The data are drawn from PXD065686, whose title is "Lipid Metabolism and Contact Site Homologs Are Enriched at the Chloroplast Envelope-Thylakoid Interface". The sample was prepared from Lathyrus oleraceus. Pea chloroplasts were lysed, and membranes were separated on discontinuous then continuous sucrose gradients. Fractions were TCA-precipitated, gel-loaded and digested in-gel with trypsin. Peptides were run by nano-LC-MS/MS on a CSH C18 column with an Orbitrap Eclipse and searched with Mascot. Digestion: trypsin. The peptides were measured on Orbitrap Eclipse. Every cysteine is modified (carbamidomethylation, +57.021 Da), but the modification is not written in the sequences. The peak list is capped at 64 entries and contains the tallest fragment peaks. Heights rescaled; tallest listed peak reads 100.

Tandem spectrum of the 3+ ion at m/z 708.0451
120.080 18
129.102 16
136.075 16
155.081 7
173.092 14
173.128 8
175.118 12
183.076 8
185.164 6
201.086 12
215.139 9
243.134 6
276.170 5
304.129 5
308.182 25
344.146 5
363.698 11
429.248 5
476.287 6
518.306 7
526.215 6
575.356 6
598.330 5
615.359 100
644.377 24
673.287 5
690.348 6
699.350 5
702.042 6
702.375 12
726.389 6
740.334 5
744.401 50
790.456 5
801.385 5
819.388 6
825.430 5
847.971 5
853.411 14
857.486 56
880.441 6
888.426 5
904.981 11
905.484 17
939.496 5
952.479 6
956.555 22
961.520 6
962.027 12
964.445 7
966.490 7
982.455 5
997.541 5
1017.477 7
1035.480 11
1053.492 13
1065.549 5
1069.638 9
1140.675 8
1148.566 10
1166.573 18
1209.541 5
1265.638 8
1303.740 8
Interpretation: EAIDDFKYALVLEPTNKR
Posterior probability: 99%
Other contenders: none in contention
Modifications: none | Elemental formula: C96H152N24O30 | Intensity explained: 78% | Neutral mass: 2121.113 Da | Order taken from the database: E1-A2, D4-K7, T15-K17
Fragment assignments:
120.080 18 immonium F
129.102 16 unassigned
136.075 16 immonium Y
155.081 7 unassigned
173.092 14 a2+
173.128 8 unassigned
175.118 12 y1+
183.076 8 b2-H2O+
185.164 6 unassigned
201.086 12 b2+
215.139 9 internal LE-CO
243.134 6 internal LE
276.170 5 internal FK
304.129 5 unassigned
308.182 25 y5++
344.146 5 internal IDD
363.698 11 y6-H2O++
429.248 5 y7++
476.287 6 internal KYAL
518.306 7 y4+
526.215 6 b5-H2O+
575.356 6 unassigned
598.330 5 y5-NH3+
615.359 100 y5+
644.377 24 unassigned
673.287 5 b6-H2O+
690.348 6 unassigned
699.350 5 unassigned
702.042 6 parent-H2O+++
702.375 12 parent-NH3+++
726.389 6 y6-H2O+
740.334 5 unassigned
744.401 50 y6+
790.456 5 unassigned
801.385 5 b7-H2O+
819.388 6 b7+
825.430 5 unassigned
847.971 5 unassigned
853.411 14 unassigned
857.486 56 y7+
880.441 6 unassigned
888.426 5 unassigned
904.981 11 y15++
905.484 17 y15++ iso1
939.496 5 unassigned
952.479 6 unassigned
956.555 22 y8+
961.520 6 y16++
962.027 12 y16++ iso1
964.445 7 b8-H2O+
966.490 7 unassigned
982.455 5 b8+
997.541 5 unassigned
1017.477 7 unassigned
1035.480 11 b9-H2O+
1053.492 13 b9+
1065.549 5 unassigned
1069.638 9 y9+
1140.675 8 y10+
1148.566 10 b10-H2O+
1166.573 18 b10+
1209.541 5 unassigned
1265.638 8 b11+
1303.740 8 y11+